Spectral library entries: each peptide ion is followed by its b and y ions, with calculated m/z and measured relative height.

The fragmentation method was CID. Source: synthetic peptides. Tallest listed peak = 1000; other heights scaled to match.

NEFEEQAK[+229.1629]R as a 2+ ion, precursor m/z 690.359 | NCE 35
[244.09 30] [b2+] [366.24 260] [y4++] [391.16 60] [b3+] [430.76 360] [y5++] [495.28 20] [y6++] [520.20 50] [b4+] [532.38 90] [y2+] [568.82 1000] [y7++]
[603.41 90] [y3+] [633.34 130] [y8++] [649.25 260] [b5+] [731.47 130] [y4+] [777.30 10] [b6+] [848.34 20] [b7+] [860.52 50] [y5+] [989.56 80] [y6+]
[1136.63 80] [y7+] [1205.60 160] [b8+]

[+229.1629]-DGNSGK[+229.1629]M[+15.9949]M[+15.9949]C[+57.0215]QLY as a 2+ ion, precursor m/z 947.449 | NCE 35
[345.20 300] [b1+] [402.22 30] [b2+] [509.29 10] [b6++] [516.26 40] [b3+] [583.25 30] [y4+] [603.29 40] [b4+] [617.80 20] [y7++] [646.31 10] [y8++]
[656.33 40] [b8++] [660.32 60] [b5+] [736.34 170] [b9++] [746.84 30] [y10++] [775.35 30] [y11++] [800.37 440] [b10++] [856.91 1000] [b11++] [877.33 60] [y6+]
[1017.57 70] [b6+] [1164.61 30] [b7+] [1291.60 20] [y8+] [1311.64 40] [b8+] [1378.64 20] [y9+] [1549.70 160] [y11+]

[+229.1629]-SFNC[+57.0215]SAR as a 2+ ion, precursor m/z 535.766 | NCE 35
[578.31 500] [b3+] [754.33 500] [y6+] [825.38 500] [b5+] [896.41 1000] [b6+]

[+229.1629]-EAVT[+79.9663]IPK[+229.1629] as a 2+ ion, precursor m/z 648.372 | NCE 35
[359.21 100] [b1+] [376.28 190] [y1+] [384.22 20] [y4++] [430.25 100] [b2+] [473.33 1000] [y2+] [529.32 240] [b3+] [586.41 510] [y3+] [710.33 10] [b4+]
[767.43 30] [y4+] [823.42 70] [b5+] [866.49 10] [y5+] [920.47 20] [b6+] [937.53 30] [y6+]